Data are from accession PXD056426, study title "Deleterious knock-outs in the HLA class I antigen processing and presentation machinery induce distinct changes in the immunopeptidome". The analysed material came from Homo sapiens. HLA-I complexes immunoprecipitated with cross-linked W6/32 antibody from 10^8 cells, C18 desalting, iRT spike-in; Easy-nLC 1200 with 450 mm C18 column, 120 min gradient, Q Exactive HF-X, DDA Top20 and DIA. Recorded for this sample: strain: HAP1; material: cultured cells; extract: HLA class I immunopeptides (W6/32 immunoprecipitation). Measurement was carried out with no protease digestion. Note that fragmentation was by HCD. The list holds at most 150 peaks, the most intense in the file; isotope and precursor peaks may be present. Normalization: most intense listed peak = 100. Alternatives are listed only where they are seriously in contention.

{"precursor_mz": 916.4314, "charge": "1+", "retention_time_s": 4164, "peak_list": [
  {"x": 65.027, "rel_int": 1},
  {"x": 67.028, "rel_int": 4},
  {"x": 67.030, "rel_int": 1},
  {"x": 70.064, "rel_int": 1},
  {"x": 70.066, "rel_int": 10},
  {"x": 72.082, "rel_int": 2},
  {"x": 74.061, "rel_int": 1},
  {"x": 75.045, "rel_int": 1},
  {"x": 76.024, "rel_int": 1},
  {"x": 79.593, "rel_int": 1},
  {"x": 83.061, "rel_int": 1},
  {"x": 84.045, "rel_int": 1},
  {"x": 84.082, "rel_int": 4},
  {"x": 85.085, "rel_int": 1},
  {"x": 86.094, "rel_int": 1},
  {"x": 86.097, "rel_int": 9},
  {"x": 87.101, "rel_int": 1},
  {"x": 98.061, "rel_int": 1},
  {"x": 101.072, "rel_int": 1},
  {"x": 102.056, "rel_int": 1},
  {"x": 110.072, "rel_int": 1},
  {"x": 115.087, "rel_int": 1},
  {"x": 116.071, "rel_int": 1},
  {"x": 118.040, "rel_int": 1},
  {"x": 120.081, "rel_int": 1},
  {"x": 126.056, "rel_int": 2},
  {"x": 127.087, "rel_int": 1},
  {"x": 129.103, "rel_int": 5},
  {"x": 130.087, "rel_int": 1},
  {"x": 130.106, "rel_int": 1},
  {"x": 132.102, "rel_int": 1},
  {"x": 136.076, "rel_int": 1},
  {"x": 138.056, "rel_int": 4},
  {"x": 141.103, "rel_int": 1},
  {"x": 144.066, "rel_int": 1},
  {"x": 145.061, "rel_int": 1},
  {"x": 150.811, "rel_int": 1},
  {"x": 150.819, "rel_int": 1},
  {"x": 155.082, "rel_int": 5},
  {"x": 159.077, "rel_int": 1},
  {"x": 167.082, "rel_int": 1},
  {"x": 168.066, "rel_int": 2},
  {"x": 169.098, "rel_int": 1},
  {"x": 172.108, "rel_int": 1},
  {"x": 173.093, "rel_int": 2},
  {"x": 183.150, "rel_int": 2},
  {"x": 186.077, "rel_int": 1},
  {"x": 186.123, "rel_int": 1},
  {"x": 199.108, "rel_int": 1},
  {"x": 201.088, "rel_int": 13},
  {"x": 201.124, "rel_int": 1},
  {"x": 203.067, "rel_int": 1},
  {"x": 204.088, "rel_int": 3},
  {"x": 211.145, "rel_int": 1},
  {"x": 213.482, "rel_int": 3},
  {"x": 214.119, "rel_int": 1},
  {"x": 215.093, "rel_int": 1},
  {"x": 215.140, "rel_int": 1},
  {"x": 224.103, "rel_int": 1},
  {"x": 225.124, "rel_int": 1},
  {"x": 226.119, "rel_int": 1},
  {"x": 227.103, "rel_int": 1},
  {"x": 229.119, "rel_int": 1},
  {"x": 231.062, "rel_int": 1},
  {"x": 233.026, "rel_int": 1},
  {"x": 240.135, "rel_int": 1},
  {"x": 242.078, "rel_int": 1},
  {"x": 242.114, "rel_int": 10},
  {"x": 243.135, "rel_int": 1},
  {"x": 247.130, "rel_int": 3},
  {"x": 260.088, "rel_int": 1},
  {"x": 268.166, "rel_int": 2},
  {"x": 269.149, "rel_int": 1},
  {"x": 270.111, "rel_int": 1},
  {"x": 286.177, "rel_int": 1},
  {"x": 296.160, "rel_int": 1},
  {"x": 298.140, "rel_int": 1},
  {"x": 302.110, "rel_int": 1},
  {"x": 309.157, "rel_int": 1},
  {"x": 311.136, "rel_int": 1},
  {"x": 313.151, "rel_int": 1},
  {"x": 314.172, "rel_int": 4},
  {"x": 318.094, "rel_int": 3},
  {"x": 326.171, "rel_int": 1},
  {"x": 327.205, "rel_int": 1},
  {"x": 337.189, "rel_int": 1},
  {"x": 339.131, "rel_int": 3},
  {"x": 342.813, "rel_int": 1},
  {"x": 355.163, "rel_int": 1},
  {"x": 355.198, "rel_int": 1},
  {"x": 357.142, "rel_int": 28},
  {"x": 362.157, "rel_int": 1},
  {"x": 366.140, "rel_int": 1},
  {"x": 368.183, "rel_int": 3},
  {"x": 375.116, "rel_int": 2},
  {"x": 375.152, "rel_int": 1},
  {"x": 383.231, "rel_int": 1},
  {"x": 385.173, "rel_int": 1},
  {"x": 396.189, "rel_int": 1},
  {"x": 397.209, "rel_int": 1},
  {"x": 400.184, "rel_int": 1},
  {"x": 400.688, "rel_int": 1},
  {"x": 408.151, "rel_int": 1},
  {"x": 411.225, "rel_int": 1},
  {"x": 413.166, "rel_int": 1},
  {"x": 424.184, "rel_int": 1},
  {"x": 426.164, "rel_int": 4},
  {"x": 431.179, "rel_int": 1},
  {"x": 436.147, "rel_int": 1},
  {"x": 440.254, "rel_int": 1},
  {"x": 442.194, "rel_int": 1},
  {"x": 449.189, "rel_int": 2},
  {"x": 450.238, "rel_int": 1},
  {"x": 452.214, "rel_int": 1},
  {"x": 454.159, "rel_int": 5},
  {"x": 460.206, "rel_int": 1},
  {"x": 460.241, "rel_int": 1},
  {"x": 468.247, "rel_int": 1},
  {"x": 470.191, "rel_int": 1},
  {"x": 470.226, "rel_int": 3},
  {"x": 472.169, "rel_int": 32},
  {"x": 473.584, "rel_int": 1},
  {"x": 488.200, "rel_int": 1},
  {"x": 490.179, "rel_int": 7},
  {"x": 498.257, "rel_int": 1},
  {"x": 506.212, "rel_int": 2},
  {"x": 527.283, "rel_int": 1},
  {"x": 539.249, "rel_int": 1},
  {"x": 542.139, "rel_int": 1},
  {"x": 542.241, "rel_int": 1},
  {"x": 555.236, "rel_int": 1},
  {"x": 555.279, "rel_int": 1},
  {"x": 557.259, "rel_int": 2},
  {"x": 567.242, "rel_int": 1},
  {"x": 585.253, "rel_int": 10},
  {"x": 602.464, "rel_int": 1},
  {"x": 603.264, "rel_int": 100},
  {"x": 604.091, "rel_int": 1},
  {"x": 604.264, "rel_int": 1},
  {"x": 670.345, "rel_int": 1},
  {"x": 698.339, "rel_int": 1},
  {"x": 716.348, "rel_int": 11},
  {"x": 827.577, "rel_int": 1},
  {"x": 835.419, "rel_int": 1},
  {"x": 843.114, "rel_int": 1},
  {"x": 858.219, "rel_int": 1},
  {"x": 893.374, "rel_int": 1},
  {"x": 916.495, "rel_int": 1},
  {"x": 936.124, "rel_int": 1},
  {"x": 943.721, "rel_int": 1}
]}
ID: AELPGSDDL, near certain, 99%
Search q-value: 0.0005
Source protein: Refilin-B (RFLNB, Q8N5W9)
Position in protein: 202-210
Observed mass: 915.424 Da
Labelled peaks: 603.26 = y6; 472.17 = internal-PGSDD; 357.14 = internal-PGSD; 201.09 = b2; 716.35 = y7; 242.11 = internal-PGS; 585.25 = y6-H2O; 70.07 = immonium P; 86.10 = immonium L/I; 155.08 = internal-PG; 314.17 = b3; 247.13 = y2; 318.09 = internal-SDD; 173.09 = a2; 506.21 = y5; 375.12 = internal-GSDD; 449.19 = y4; 183.15 = internal-LP-CO; 268.17 = internal-LPG; 211.15 = internal-LP; 84.05 = immonium E-H2O; 555.28 = b6; 604.26 = y6 iso1; 224.10 = internal-PGS-H2O; 488.20 = y5-H2O; 355.20 = internal-LPGS; 431.18 = y4-H2O; 527.28 = a6; 468.25 = b5; 203.07 = internal-SD; 231.06 = internal-DD; 132.10 = y1; 127.09 = internal-PG-CO; 397.21 = internal-ELPG; 450.24 = b5-H2O; 698.34 = y7-H2O; 440.25 = a5; 145.06 = internal-GS; 260.09 = internal-GSD; 243.14 = internal-EL; 286.18 = a3; 242.08 = internal-GSD-H2O; 102.06 = immonium E; 225.12 = internal-EL-H2O; 362.16 = y3; 215.14 = internal-EL-CO; 411.23 = b4; 383.23 = a4; 229.12 = y2-H2O; 87.10 = immonium L/I iso1